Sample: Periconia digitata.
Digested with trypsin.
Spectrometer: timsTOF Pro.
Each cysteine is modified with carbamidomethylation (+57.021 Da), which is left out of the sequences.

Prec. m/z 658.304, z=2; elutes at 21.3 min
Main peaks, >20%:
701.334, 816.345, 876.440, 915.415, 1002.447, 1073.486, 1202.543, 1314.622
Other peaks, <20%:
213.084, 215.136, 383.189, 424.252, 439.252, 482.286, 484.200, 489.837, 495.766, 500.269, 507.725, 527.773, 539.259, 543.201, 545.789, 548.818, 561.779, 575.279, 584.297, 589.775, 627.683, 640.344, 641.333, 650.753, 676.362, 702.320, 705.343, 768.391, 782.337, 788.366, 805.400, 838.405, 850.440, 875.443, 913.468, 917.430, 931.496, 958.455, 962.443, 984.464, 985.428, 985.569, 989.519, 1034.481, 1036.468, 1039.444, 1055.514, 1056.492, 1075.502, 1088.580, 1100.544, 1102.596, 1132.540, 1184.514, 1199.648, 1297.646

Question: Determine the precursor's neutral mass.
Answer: Take the m/z, subtract 1.00728, multiply what remains by 2, and you get 1314.593 Da.

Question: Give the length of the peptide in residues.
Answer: 11 residues long.

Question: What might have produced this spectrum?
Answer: LEASVDYYEAR - 99%

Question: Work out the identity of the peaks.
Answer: 816.345 is y6, 915.415 is y7, 1002.447 is y8, 1073.486 is y9, 500.269 is b5, 985.428 is y8-NH3, 1184.514 is y10-H2O, 383.189 is b4-H2O, 215.136 is a2
Probably mixed in: DPLLAEQTVSNK, charge 2, m/z 657.84; its peaks: 213.084 is b2, 439.252 is b4, 676.362 is y6, 805.400 is y7, 876.440 is y8, 989.519 is y9